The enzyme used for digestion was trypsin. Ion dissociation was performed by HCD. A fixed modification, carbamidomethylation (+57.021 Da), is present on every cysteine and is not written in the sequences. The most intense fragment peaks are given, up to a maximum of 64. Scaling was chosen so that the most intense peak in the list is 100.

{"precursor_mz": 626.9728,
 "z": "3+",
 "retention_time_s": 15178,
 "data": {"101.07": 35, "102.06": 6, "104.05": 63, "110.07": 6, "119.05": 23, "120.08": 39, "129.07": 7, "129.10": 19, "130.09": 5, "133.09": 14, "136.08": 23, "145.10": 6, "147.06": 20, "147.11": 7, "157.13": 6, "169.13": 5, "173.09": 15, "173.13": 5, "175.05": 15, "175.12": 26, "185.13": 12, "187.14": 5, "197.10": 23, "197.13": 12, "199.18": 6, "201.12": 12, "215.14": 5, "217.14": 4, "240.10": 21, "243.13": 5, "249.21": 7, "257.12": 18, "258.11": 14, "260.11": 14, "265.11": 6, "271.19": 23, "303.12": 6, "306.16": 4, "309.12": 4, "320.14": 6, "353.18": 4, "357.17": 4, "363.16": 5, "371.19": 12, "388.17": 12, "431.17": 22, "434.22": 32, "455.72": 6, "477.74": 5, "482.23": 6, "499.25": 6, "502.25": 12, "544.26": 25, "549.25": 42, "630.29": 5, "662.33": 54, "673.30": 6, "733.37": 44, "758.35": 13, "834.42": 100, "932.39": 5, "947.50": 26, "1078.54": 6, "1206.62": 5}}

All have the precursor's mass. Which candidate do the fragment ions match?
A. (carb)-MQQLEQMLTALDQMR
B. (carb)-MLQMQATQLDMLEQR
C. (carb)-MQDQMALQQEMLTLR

Best fit: A
b and y ions matched in the spectrum: 14 for A, 2 for B and 3 for C.

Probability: 99%
Fragment assignments:
101.07 imm. Q
102.06 imm. E
104.05 imm. M
145.10 internal TA-28
147.06 a1
157.13 internal AL-28
173.09 internal TA
175.05 b1
175.12 y1
185.13 internal AL
187.14 internal LT-28
197.13 internal LT-18
215.14 internal LT
240.10 internal EQ-18
243.13 internal LE
257.12 internal QQ
258.11 internal EQ
260.11 internal QM
303.12 b2
306.16 y2
353.18 internal QLE-18
371.19 internal QLE
431.17 b3
434.22 y3
499.25 internal QQLE
544.26 b4
549.25 y4
662.33 y5
673.30 b5
733.37 y6
834.42 y7
947.50 y8
1078.54 y9